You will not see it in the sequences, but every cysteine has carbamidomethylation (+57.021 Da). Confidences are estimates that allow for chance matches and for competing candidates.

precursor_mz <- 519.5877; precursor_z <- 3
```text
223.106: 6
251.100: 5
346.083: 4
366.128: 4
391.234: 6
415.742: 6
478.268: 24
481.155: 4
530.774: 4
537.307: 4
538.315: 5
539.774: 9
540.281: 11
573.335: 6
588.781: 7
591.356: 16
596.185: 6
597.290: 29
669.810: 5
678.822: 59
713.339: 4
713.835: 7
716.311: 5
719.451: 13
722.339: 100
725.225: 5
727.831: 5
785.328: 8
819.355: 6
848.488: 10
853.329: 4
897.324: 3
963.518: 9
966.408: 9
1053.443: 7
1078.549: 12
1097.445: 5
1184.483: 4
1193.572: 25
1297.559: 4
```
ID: LSYDDDEKLSMIK [0.99]
PTMs: none
Matched intensity: 80%
Backbone bonds with an ion: 11 of 12
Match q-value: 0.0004
Protein's organism: Pichia kluyveri
Fragment assignments: internal SYD at 366.128 | y3 at 391.234 | y7-H2O(2+) at 415.742 | y4 at 478.268 | internal SYDD at 481.155 | y9-H2O(2+) at 530.774 | y9(2+) at 539.774 | y5-H2O at 573.335 | y10-NH3(2+) at 588.781 | y5 at 591.356 | y10(2+) at 597.290 | y11-H2O(2+) at 669.810 | y11(2+) at 678.822 | y12-H2O(2+) at 713.339 | y12-NH3(2+) at 713.835 | y6 at 719.451 | y12(2+) at 722.339 | y7 at 848.488 | y8 at 963.518 | b8 at 966.408 | y9 at 1078.549 | y10 at 1193.572 | b11 at 1297.559

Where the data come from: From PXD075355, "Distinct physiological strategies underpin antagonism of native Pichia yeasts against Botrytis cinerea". The study covers Pichia kudriavzevii and Pichia kluyveri. Recorded for this sample: material: cells from culture; treatment: mono-culture. Peptides were produced with trypsin as the protease. Instrument for these spectra: timsTOF Pro.